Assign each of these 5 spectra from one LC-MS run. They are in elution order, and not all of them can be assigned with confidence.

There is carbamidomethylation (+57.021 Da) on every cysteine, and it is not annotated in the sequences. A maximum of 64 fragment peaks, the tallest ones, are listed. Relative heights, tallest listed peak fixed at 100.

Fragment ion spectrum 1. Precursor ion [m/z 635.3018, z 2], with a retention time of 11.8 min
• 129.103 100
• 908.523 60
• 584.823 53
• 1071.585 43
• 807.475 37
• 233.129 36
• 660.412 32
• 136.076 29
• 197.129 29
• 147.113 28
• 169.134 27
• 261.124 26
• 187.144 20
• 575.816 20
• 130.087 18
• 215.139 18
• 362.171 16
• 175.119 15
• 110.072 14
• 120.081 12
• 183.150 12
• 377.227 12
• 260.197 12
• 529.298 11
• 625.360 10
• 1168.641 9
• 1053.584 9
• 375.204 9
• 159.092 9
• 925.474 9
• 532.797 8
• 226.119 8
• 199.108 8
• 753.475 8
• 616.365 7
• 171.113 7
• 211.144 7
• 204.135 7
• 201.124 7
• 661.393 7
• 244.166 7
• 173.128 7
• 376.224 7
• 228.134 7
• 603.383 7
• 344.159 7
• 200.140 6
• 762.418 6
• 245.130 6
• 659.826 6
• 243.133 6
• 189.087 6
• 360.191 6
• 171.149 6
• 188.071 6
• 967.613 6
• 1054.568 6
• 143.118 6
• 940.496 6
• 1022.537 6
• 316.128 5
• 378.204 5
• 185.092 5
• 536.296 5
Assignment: no confident match

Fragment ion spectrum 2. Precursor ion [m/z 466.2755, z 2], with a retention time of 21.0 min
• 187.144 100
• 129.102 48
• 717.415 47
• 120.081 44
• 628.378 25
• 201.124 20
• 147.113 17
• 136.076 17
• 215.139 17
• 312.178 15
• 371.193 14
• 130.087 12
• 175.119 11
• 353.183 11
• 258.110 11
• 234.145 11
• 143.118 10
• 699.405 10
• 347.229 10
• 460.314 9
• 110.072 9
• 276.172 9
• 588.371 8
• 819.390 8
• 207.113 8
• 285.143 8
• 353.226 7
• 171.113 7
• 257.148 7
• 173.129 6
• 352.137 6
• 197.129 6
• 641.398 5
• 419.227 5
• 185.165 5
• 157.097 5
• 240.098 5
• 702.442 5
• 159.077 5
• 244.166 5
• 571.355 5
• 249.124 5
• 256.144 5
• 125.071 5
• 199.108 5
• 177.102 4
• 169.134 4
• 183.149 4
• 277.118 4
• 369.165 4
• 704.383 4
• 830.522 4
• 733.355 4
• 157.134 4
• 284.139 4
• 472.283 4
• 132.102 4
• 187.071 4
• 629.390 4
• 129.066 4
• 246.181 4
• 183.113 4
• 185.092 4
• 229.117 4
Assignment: TIEQLLSK, 95%
Modifications: none | Calculated monoisotopic mass: 930.5386 Da | Explained intensity: 46% | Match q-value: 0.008 | Taxon: Saccharomyces cerevisiae | Order not fixed by the main ion series: T1-I2
Labelled peaks:
  147.113 y(1)
  234.145 y(2)
  347.229 y(3)
  460.314 y(4)
  588.371 y(5)
  717.415 y(6)
  215.139 b(2)
  129.102 y(1)-H2O
  130.087 y(1)-NH3
  699.405 y(6)-H2O
  197.129 b(2)-H2O
  187.144 a(2)
  353.183 internal-IEQ-H2O
  371.193 internal-IEQ

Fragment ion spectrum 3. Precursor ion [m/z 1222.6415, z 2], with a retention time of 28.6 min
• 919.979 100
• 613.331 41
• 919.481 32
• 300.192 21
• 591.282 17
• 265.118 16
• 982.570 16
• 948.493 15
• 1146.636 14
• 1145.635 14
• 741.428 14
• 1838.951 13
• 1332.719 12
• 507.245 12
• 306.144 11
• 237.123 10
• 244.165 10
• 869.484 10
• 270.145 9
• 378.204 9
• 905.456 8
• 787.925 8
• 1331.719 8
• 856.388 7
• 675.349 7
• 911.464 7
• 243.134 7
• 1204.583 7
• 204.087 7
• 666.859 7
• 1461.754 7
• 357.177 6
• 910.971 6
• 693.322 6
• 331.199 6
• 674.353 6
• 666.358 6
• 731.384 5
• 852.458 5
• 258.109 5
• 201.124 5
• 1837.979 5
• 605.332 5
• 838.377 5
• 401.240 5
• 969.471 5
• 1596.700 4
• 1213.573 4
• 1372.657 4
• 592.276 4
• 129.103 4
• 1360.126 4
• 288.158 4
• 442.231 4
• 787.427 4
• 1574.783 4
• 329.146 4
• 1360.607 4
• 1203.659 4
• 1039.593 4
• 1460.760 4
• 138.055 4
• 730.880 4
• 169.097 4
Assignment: no confident match

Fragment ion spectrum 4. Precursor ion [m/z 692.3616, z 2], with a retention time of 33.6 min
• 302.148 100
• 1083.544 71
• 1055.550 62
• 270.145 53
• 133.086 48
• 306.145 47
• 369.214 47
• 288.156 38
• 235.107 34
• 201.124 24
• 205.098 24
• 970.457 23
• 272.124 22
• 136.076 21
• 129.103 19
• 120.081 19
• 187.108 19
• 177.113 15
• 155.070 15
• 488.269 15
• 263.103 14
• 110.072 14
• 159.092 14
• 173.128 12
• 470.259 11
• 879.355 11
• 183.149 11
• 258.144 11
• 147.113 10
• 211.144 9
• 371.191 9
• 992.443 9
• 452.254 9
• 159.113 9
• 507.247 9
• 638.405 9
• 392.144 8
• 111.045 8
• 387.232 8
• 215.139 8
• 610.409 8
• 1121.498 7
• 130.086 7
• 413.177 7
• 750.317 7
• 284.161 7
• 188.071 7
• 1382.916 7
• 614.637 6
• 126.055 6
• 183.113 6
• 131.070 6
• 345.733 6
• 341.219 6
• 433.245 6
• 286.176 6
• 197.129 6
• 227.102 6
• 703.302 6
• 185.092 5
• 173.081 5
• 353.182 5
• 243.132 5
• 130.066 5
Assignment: not identified

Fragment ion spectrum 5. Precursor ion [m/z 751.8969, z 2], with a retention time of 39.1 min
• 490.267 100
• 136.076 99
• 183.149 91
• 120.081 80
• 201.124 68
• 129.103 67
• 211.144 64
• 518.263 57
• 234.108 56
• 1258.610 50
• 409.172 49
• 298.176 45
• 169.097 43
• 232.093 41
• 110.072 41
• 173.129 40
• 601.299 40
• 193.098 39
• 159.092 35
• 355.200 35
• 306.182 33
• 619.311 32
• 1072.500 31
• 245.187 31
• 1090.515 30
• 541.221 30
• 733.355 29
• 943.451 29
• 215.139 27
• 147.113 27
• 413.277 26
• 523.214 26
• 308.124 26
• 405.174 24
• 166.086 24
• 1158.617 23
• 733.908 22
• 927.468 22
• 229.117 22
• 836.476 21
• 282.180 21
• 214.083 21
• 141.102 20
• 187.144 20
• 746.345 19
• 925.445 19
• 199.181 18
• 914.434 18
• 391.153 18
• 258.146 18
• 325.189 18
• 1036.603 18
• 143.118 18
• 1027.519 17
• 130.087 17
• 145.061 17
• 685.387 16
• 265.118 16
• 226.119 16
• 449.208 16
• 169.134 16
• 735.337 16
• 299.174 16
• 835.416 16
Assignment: no reliable match

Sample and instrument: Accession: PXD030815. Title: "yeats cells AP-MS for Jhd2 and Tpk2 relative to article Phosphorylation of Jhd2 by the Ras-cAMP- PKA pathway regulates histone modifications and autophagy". Organism of origin: Saccharomyces cerevisiae. Conditions of this sample: material: affinity-purified protein complexes from cell lysate; medium: YPD rich medium; time: grown to OD600 1.0; extract: anti-FLAG or IgG bead affinity purification, on-bead trypsin digest. Protein cleavage by trypsin. Spectra were acquired by HCD fragmentation; the instrument was Q Exactive HF.